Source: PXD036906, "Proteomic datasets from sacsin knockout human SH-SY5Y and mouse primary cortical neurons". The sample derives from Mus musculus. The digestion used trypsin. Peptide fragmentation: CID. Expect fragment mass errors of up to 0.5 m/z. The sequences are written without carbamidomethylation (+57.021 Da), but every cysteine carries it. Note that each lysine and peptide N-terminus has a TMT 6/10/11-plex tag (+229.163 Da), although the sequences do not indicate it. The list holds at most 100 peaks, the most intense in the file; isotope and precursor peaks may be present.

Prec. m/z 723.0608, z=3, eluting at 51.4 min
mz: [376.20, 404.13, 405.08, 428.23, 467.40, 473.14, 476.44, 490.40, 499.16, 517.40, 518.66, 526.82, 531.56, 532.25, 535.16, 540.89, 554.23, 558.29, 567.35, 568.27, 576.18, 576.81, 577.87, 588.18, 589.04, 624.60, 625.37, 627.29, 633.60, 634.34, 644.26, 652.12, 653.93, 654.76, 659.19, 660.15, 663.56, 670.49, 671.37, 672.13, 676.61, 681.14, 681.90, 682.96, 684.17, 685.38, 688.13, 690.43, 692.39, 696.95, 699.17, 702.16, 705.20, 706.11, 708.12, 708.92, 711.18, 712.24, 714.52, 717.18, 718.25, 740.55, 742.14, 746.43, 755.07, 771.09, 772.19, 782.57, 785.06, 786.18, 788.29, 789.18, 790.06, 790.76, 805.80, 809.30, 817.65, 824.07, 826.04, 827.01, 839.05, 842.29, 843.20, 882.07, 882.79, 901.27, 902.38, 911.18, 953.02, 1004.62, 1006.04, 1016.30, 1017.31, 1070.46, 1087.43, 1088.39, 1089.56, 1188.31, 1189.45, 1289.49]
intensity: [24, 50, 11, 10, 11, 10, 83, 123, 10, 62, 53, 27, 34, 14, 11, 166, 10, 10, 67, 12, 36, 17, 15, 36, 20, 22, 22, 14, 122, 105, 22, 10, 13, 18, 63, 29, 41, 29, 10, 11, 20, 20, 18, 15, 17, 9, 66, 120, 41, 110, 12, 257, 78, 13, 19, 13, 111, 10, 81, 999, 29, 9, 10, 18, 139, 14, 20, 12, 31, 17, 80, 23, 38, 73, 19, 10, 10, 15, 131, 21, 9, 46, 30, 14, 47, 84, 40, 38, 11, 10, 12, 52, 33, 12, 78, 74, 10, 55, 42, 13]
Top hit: VVAQGTGHTADLEAALGTAR, 99%
PTMs: only the fixed ones | Chemical formula: C89[13C]4H156N27[15N]O31 | Precursor mass error: +0.5 ppm | Cleavages seen: 10 of 19 | Precursor neutral mass: 2166.161 Da
Fragment annotation: y4 404.13 | y6 588.18 | y7 659.19 | y8 788.29 | y9 901.27 | y10 1016.30 | y11 1087.43 | b7 842.29 | b8 2+ 490.40 | b9 2+ 540.89 | b10 2+ 576.18 | b11 2+ 633.60 | b12 2+ 690.43 | b13 2+ 755.07 | b15 2+ 826.04 | parent-H2O 3+ 717.18 | y4 M+1 405.08 | y7 M+1 660.15 | y8 M+1 789.18 | b7 M+1 843.20 | y9 M+1 902.38 | y10 M+1 1017.31